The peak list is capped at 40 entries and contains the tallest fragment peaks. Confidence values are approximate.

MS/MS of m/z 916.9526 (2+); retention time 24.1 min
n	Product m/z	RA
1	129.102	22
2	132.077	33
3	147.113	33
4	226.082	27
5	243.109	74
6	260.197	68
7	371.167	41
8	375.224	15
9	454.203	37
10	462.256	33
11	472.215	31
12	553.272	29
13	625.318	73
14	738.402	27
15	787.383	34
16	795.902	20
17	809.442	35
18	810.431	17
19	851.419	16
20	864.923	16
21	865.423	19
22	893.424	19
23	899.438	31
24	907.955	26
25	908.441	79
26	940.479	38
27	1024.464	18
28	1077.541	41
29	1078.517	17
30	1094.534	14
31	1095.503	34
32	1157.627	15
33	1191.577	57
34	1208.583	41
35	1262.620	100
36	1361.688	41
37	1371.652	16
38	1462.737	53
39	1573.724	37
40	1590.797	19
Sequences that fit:
1) NQQTVANHMAIYSDLK	0.99
Monoisotopic mass: 1831.8887 Da
Precursor error: +1.1 ppm
Share of listed intensity explained: 85%
From protein: Sulfatase (Amuc_1074, B2UR15)
Location: 244-259
Taxon: Akkermansia muciniphila
Observed mass: 1831.891 Da
Assignments:
m/z 1262.62: y11
m/z 908.44: precursor-NH3(2+)
m/z 243.11: b2
m/z 625.32: y5
m/z 260.20: y2
m/z 1191.58: y10
m/z 1462.74: y13
m/z 1208.58: b11
m/z 1361.69: y12
m/z 371.17: b3
m/z 1077.54: y9
m/z 940.48: y8
m/z 454.20: b4-H2O
m/z 809.44: y7
m/z 787.38: y14-NH3(2+)
m/z 1095.50: b10
m/z 462.26: y4
m/z 147.11: y1
m/z 472.22: b4
m/z 553.27: b5-H2O
m/z 226.08: b2-NH3
m/z 738.40: y6
m/z 129.10: y1-H2O
m/z 795.90: y14(2+)
m/z 865.42: a8
m/z 1590.80: y14
m/z 893.42: b8
m/z 1024.46: b9
m/z 1371.65: b12
m/z 851.42: y15-NH3(2+)
m/z 375.22: y3

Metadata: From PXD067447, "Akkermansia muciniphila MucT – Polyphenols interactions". Source organism: Akkermansia muciniphila ATCC BAA-835. Sample details: strain: MucT (ATCC BAA-835); material: cells; medium: basal medium; treatment: vehicle control; time: 12 h. The digest was prepared with trypsin. Instrument used: Orbitrap Exploris 480. Fragmentation used: HCD.